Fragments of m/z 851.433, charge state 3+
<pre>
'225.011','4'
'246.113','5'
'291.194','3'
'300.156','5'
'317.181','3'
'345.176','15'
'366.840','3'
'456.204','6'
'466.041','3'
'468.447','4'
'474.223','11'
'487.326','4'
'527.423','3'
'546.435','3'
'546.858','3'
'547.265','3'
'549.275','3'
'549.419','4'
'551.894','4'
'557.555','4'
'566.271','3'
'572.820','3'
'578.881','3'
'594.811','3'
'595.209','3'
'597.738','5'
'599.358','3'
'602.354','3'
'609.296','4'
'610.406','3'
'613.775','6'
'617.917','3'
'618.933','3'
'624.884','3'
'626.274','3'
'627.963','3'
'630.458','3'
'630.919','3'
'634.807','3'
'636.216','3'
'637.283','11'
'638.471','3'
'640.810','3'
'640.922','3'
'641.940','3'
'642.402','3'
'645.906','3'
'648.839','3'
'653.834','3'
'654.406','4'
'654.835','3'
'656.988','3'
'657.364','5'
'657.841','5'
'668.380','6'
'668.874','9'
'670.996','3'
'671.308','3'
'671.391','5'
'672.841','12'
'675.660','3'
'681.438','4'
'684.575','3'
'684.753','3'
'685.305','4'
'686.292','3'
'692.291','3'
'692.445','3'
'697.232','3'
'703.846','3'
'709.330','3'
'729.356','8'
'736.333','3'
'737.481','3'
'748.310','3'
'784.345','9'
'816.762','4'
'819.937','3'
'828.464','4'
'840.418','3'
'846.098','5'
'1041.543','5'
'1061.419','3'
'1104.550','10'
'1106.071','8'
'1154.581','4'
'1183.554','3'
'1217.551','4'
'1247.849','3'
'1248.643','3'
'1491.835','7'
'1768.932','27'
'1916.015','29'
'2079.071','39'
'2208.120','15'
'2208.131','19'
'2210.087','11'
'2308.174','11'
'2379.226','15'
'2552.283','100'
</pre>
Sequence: SSAVEYFNYRPPVSNAVNATPIR
Confidence in the match: very likely
Formula: C114H174N32O35 | Calculated monoisotopic mass: 2551.2819 Da | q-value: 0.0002 | Measured neutral mass: 2551.277 Da | Order not fixed by the main ion series: S1-A3, N8-Y9, P11-V17, N18-R23
Labelled peaks: b3 246.113, AVE internal 300.156, a4 317.181, b4 345.176, b5-18 456.204, b5 474.223, b6 637.283, y13^2 668.380, y6 671.391, b7 784.345, y19^2 1104.550, b10 1217.551, y14 1491.835, y16 1768.932, y17 1916.015, y18 2079.071, y19 2208.120, p 2552.283

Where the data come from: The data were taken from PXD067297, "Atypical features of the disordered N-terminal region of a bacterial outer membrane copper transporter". Organism of origin: Caulobacter vibrioides NA1000. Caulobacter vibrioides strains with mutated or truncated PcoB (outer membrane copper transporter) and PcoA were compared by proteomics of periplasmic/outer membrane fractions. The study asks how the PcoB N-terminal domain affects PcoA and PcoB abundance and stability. Sample conditions: strain: NA1000; medium: PYE. Digestion enzyme: trypsin. Mass spectrometer used: timsTOF Pro.